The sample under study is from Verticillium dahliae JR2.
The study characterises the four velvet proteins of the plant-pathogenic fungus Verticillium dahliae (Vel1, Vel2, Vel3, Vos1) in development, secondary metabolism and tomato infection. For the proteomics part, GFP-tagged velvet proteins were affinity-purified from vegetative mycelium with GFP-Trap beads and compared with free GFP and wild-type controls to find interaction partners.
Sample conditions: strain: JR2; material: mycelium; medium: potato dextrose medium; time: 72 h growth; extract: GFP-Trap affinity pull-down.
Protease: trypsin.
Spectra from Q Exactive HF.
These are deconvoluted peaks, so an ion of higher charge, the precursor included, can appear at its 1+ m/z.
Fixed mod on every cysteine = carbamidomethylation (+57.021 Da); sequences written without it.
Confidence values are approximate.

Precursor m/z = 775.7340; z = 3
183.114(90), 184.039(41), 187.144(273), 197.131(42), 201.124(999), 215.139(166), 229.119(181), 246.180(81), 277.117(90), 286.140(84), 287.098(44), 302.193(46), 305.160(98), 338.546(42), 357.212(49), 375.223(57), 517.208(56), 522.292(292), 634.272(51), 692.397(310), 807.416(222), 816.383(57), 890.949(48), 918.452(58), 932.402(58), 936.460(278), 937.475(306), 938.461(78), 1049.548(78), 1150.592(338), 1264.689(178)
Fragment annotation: 246.180 y2, 375.223 y3, 522.292 y4, 692.397 y6, 807.416 y7, 936.460 y8, 1049.548 y9, 1150.592 y10, 229.119 b2, 286.140 b3, 357.212 y3-H2O, 918.452 y8-H2O, 201.124 a2, 187.144 LT-CO internal, 215.139 LT internal, 277.117 FE internal
ID: DLGGGTFDVSLLTIEDGIFEVK
Reliability: very likely, 90%
Other contenders: none close
Modifications: none | Precursor mass error: +0.6 ppm | Bonds covered: 10 of 21 | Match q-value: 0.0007 | Taxon: Verticillium dahliae | Neutral mass: 2324.180 Da | Residues the ladder does not order: D1-L2, G4-L12, G17-I18, V21-K22